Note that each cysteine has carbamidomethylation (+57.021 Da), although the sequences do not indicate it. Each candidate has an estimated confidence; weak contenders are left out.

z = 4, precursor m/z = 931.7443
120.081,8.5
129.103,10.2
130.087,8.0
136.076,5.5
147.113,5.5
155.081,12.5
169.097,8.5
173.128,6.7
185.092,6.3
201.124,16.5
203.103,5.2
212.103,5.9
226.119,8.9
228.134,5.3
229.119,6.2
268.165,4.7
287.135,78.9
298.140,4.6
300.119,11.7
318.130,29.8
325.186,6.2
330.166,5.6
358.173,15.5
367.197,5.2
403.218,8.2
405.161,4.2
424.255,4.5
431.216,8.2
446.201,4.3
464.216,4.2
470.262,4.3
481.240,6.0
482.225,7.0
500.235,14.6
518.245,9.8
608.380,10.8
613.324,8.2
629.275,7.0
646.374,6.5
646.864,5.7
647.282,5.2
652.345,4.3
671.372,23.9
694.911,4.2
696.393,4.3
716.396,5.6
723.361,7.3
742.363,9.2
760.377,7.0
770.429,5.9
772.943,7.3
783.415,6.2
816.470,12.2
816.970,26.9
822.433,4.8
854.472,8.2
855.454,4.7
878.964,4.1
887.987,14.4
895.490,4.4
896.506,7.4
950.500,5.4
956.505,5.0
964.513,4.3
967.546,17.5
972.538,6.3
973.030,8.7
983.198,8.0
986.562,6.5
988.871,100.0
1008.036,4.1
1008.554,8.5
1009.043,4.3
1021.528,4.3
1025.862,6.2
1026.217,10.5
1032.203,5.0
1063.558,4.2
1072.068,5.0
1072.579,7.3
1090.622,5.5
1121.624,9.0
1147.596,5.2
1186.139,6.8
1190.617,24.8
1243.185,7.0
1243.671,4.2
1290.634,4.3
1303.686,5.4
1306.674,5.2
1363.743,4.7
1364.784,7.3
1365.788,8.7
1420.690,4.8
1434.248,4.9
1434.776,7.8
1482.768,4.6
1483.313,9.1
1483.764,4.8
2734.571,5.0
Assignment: TTDISIEPPSAQLEVQAGQVDLKLPEGHVPEGAGLK
Conf.: high
Competing matches: none close
Mods: none; Molecular formula: C163H267N43O56; Stretches of unproven order: I6-E7, P9-L13, G18-D21, P25-E26, G27-H28, P30-L35
Matched peaks: y29+++ 988.871; internal-SAQ 287.135; b3+ 318.130; y12+ 1190.617; y7+ 671.372; b5-H2O+ 500.235; b3-H2O+ 300.119; y1-H2O+ 129.103; b5+ 518.245; b7-H2O+ 742.363; y22++ 1121.624; b6-H2O+ 613.324; b4+ 431.216; a4+ 403.218; y1-NH3+ 130.087; y21++ iso1 1072.579; y15++ 772.943; b7+ 760.377; y23++ 1186.139; y19++ 972.538; b2-H2O+ 185.092; internal-PPSAQ 481.240; y8+ 770.429; y14++ 716.396; internal-TDI 330.166; y1+ 147.113; y13+ 1303.686; b2+ 203.103; y28+++ 956.505; y21++ 1072.068; y28++ 1434.248; y29++ 1482.768; internal-QLEV 470.262; y10+ 964.513; y13++ 652.345; y21-NH3++ 1063.558; y20++ 1008.036

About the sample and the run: Species of origin: Homo sapiens. Recorded for this sample: material: cell line; strain: SKOV3IP1. Digest: trypsin. For these spectra the fragmentation method was HCD.